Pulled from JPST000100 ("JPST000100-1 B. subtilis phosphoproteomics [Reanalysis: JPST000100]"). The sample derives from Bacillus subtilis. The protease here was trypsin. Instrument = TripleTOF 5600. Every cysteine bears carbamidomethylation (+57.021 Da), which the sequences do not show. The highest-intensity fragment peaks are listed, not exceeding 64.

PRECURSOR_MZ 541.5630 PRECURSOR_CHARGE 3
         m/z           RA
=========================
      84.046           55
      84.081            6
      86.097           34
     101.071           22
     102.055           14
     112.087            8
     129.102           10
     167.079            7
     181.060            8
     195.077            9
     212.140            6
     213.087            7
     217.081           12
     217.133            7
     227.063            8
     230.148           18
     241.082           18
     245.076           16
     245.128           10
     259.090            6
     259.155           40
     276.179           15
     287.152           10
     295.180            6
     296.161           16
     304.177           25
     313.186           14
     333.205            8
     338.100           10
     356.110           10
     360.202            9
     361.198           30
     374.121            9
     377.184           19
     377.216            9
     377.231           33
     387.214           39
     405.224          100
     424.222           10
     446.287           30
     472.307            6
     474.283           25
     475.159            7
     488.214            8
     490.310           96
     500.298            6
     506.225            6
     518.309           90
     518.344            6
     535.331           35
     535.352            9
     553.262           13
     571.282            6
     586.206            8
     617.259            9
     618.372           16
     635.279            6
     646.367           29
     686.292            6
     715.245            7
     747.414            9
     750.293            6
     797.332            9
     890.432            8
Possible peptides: {"RFTIQEDEEM[Oxidation]T[Phospho]K": "very high"}
PTMs: oxidation on M10 and phosphorylation on T11
Calculated mass: 1621.6695 Da
Error: -1.4 ppm
Intensity explained: 60%
Bonds covered: 6 of 11
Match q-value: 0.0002
Source protein: Serine/threonine-protein kinase PrkC (prkC, O34507)
Residues: 280-291
Protein's organism: Bacillus subtilis
Assignments: 84.05 = imm. E-H2O, 84.08 = imm. K-NH3, 86.10 = imm. L/I, 101.07 = imm. Q, 102.06 = imm. E, 112.09 = imm. R-NH3, 129.10 = y1-H2O+, 230.15 = y2-H3PO4+, 276.18 = a2+, 287.15 = b2-NH3+, 304.18 = b2+, 356.11 = EDE-H2O internal, 374.12 = EDE internal, 377.18 = y3-H3PO4+, 377.23 = a3+, 387.21 = b3-H2O+, 405.22 = b3+, 475.16 = y3+, 490.31 = a4+, 500.30 = b4-H2O+, 506.23 = y4-H3PO4+, 518.31 = b4+, 618.37 = a5+, 646.37 = b5+, 750.29 = y6-H3PO4+, 890.43 = b7+